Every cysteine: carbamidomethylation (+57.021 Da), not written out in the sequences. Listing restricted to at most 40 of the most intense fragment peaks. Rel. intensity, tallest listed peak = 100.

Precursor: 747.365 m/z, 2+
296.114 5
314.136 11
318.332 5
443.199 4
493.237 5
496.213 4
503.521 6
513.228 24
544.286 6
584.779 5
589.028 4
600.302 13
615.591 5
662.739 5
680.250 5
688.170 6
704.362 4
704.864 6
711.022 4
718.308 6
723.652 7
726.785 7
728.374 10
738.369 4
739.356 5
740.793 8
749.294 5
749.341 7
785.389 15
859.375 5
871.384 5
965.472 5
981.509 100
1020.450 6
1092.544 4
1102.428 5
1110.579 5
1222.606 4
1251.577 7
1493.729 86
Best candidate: SPEAQPVGQGGNQPK
Probability: 90%
Mods: none; Chemical formula: C62H100N20O23; Calculated monoisotopic mass: 1492.7270 Da; Share of listed intensity explained: 64%; Cleavages seen: 5 of 14; Taxon: Mus musculus
Peak identities:
314.136,b3
496.213,b5-NH3
513.228,b5
600.302,y6
728.374,y7
738.369,precursor-H2O 2+
749.341,b8-NH3
785.389,y8
981.509,y10
1092.544,y11-NH3
1493.729,precursor

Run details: This one is from Mus musculus. The study maps the interaction partners of the meiotic protein TESMIN in mouse testicular germ cells. Transgenic mice expressing TESMIN fused to BioID2 or TurboID, on Tesmin knockout or heterozygous backgrounds, were compared with wild type. Anti-FLAG immunoprecipitation and streptavidin pull-down of biotinylated proteins were followed by mass spectrometry; biotin was supplied in culture medium or by injection. Protein cleavage by trypsin. Instrument used: timsTOF Pro.